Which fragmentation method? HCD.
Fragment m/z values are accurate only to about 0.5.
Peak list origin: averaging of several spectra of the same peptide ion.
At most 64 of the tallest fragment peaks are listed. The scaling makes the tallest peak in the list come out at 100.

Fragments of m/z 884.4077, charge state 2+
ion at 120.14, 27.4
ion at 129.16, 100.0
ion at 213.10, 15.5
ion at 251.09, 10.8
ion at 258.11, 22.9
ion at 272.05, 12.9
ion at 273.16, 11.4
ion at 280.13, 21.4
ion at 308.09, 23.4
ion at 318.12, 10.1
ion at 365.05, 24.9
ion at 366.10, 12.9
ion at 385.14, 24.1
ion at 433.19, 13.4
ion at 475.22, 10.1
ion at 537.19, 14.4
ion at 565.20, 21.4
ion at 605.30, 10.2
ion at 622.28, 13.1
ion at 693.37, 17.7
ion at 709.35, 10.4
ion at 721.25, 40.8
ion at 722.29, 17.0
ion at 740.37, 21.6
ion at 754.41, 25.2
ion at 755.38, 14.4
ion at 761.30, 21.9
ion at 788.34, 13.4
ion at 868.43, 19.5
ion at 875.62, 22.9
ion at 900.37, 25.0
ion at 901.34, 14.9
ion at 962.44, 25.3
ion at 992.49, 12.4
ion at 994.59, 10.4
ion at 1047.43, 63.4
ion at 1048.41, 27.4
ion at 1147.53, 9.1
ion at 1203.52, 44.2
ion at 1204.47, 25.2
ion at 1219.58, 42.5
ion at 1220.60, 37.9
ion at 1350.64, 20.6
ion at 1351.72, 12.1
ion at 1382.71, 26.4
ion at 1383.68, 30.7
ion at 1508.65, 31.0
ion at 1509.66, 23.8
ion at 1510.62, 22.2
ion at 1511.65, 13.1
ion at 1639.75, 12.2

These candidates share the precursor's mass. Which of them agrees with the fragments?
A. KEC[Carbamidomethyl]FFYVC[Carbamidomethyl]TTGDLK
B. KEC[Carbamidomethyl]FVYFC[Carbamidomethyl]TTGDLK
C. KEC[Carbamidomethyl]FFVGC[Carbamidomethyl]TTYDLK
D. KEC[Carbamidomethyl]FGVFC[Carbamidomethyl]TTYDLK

D fits best. Matching the b and y ions to the spectrum gives 10 for A, 9 for B, 12 for C and 15 for D.

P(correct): 99%
Labelled peaks: 120.14 (immonium F), 129.16 (y1-18), 258.11 (b2), 537.19 (a4), 565.20 (b4), 605.30 (b5-17), 622.28 (b5 or y5-17), 693.37 (a6), 721.25 (b6), 740.37 (y6), 868.43 (b7), 875.62 (p-18^2), 900.37 (y7), 901.34 (y7 M+1), 1047.43 (y8), 1048.41 (y8 M+1), 1203.52 (y10), 1204.47 (y10 M+1), 1350.64 (y11), 1351.72 (y11 M+1), 1508.65 (b12), 1509.66 (b12 M+1), 1510.62 (y12), 1511.65 (y12 M+1), 1639.75 (y13)